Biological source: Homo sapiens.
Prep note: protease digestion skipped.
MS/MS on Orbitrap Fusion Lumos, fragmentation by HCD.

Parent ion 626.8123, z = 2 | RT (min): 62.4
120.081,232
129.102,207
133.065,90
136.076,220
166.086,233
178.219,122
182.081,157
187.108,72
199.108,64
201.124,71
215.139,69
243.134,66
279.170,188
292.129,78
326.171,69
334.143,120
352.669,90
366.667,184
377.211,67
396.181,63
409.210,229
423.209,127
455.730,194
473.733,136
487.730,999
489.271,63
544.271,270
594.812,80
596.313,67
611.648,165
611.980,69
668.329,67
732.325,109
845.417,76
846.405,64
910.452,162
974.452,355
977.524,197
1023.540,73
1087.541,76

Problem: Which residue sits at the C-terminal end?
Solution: F, phenylalanine.

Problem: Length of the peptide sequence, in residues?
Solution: Peptide length = 9 residues.

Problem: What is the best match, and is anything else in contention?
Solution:
1. M(ox)QHRYIELF (99%)

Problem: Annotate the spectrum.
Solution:
120.081: Imm-F
136.076: Imm-Y
166.086: y1
215.139: internal IE-CO
243.134: internal IE
279.170: y2
366.667: b5++
423.209: b6++
487.730: b7++
544.271: b8++
594.812: parent-CH4SO++
668.329: b5-CH4SO
732.325: b5
845.417: b6
910.452: b7-CH4SO
974.452: b7
977.524: y7
1023.540: b8-CH4SO
1087.541: b8

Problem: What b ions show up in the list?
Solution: b5, b6, b7 and b8.

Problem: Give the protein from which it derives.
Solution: Heterogeneous nuclear ribonucleoprotein H3 (HNRNPH3, P31942), residues 258 to 266 (not unique: other genes encoding it, 1).